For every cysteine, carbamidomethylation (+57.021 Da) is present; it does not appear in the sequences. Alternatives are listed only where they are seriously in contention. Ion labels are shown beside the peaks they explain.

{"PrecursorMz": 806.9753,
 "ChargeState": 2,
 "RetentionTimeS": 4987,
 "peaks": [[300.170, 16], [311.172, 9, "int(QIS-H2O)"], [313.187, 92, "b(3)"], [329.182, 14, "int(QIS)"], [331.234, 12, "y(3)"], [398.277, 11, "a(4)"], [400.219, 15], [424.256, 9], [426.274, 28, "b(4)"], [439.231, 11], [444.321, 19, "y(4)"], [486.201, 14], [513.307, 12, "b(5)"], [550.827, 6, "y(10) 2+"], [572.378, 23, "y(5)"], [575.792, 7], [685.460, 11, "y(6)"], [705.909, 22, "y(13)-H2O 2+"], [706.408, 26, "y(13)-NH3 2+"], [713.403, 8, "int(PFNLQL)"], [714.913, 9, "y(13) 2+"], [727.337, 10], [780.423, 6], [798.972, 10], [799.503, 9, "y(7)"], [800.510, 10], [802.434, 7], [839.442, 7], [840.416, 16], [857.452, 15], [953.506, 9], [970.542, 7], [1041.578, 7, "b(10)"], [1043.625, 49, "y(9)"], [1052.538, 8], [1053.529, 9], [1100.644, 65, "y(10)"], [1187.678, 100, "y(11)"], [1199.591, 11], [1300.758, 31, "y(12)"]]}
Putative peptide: ALQISGPFNLQLIAK, 0.99
PTMs: none | Calculated mass: 1611.9348 Da | Precursor error: +0.8 ppm | Cleavages seen: 10 of 14 | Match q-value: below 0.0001 | Neutral mass: 1611.936 Da

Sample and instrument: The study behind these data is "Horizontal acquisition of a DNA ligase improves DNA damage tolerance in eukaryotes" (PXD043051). Sample organism: Adineta vaga. Recorded for this sample: material: whole animal soluble protein extract. Cleavage enzyme: trypsin. For these measurements the instrument was timsTOF Pro.